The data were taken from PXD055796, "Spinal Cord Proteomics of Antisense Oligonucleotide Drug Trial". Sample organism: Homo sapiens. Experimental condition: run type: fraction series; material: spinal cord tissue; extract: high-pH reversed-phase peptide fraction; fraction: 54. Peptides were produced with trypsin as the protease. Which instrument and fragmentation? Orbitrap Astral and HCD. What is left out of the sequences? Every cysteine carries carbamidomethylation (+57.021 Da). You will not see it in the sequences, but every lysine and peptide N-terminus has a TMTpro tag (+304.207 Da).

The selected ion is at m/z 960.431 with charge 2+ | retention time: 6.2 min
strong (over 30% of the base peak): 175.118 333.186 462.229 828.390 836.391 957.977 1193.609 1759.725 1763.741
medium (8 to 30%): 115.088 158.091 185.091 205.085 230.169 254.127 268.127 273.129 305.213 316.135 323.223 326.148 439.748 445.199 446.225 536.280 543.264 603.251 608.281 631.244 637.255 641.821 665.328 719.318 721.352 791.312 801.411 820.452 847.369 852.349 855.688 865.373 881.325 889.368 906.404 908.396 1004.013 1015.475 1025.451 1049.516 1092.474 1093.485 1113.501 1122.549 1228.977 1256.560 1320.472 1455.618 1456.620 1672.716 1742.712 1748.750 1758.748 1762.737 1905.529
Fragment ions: y1 +R (175.118), y3 +GT (333.186), y4 +E (462.229), y8 (906.404), y9 +W (1092.474), y12 +AEY (1455.618), b2 +CA (536.280), b3 +E (665.328), b4 +Y (828.390), y1-17 (158.091), y4-17 (445.199), y8-17 (889.368), intact tag (305.213), y12 M+1 (1456.620)
Shortlist:
1. CAEYWPSMEEGTR	99%
Formula: C76[13C]7H123N19[15N]2O27S2
Calculated monoisotopic mass: 1918.8514 Da
Intensity explained: 27%
Backbone bonds with an ion: 8 of 12
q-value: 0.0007
Protein: Receptor-type tyrosine-protein phosphatase C (PTPRC, P08575)
Residues: 762-774
Precursor neutral mass: 1918.847 Da